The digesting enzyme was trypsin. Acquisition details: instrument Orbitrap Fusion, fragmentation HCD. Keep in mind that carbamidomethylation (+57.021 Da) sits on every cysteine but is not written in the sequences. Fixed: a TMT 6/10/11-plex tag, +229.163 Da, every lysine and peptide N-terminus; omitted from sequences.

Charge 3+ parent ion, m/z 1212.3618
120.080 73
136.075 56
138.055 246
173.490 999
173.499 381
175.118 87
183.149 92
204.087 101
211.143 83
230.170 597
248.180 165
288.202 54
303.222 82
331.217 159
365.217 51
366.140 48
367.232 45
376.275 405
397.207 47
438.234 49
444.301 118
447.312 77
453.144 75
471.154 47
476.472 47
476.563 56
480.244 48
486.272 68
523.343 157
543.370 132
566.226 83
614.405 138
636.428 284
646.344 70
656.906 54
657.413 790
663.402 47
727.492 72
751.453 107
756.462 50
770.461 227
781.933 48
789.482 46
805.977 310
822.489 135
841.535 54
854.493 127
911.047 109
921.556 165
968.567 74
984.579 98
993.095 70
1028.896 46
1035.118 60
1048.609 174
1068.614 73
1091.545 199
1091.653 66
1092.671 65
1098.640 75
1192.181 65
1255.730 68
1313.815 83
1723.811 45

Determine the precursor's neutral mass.
From (m/z − 1.00728) × 3 we get 3634.064 Da.

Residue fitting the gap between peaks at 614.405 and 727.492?
The gap equals 113.087 and corresponds to leucine or isoleucine (L/I), which has a residue mass of 113.084.

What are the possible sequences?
{"TIVAINKDPEAPIFQVADYGIVADLFK": "almost certain"}

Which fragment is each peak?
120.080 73 F immonium
136.075 56 Y immonium
138.055 246 ?
173.490 999 ?
173.499 381 ?
175.118 87 ?
183.149 92 int. PI-28
204.087 101 ?
211.143 83 int. PI
230.170 597 whole tag
248.180 165 ?
288.202 54 ?
303.222 82 a1
331.217 159 b1
365.217 51 ?
366.140 48 ?
367.232 45 ?
376.275 405 y1
397.207 47 ?
438.234 49 ?
444.301 118 b2
447.312 77 ?
453.144 75 ?
471.154 47 ?
476.472 47 ?
476.563 56 ?
480.244 48 ?
486.272 68 int. PIFQ
523.343 157 y2
543.370 132 b3
566.226 83 ?
614.405 138 b4
636.428 284 y3
646.344 70 ?
656.906 54 ?
657.413 790 b8^2+
663.402 47 ?
727.492 72 b5
751.453 107 y4
756.462 50 ?
770.461 227 b10^2+
781.933 48 ?
789.482 46 ?
805.977 310 b11^2+
822.489 135 y5
841.535 54 b6
854.493 127 ?
911.047 109 b13^2+
921.556 165 y6
968.567 74 ?
984.579 98 b14^2+
993.095 70 ?
1028.896 46 ?
1035.118 60 ?
1048.609 174 b15^2+
1068.614 73 ?
1091.545 199 ?
1091.653 66 y8
1092.671 65 ?
1098.640 75 ?
1192.181 65 ?
1255.730 68 ?
1313.815 83 b8
1723.811 45 ?

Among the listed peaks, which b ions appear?
b1, b2, b3, b4, b5, b6, b8, b10, b11, b13, b14 and b15.

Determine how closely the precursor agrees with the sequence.
With a calculated m/z of 1212.3616, the error comes to +0.1 ppm.

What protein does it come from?
Electron transfer flavoprotein subunit alpha (ETFA, A0A8D1YEU9), residues 307 to 333; number of other genes with the same peptide: 13.